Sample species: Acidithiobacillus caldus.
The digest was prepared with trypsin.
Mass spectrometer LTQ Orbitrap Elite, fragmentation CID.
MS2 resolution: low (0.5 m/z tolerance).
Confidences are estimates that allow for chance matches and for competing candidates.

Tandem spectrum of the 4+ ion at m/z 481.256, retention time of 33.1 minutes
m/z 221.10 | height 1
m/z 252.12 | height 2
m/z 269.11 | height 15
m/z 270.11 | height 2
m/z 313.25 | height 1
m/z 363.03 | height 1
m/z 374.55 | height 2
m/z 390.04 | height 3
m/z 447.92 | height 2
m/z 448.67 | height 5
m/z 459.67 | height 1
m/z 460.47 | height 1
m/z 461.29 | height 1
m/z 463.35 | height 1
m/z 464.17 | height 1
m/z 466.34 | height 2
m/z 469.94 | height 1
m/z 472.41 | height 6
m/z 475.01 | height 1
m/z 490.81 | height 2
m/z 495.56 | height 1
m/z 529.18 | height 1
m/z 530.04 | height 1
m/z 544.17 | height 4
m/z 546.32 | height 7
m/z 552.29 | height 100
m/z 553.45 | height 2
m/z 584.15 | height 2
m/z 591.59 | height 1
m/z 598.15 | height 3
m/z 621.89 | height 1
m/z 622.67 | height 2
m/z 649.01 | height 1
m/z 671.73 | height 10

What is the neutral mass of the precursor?
Mass (neutral) 1920.995 Da, computed as (m/z − 1.00728) × 4.

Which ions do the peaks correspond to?
y17+++ at 552.29 | b2 at 269.11 | y14++ at 671.73 | y11++ at 544.17 | y14+++ at 447.92

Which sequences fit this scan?
1) MHPSKPSAPAGISAESAKR, 0.99

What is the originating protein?
fructose-bisphosphate aldolase (BAE27_13420, A0A1E7YJN3), residues 1 to 19 (other genes whose proteins hold it: 1).

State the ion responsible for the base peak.
The peak at m/z 552.29 is the ion y17+++, which here means the last 17 residues (PSKPSAPAGISAESAKR), charge 3+.